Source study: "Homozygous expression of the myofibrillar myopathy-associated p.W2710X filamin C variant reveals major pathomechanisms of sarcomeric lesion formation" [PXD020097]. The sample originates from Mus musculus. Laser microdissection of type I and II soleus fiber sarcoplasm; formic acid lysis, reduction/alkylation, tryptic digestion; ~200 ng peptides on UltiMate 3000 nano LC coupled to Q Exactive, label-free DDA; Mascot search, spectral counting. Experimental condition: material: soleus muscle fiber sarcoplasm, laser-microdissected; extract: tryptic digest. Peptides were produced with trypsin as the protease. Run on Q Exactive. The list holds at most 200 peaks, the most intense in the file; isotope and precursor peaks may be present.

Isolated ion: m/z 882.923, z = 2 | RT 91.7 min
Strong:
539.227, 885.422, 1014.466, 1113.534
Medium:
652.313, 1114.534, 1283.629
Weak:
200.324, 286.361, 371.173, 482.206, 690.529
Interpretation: C(+57.02)PIQ(-17.03)GLVEGQSYQFR [40%]
Neutral mass: 1763.831 Da
Peak assignments: 885.422 [y7], 1014.466 [y8], 1113.534 [y9], 1283.629 [y11], 371.173 [b3], 482.206 [b4], 539.227 [b5], 652.313 [b6], 1114.534 [y9 isotope]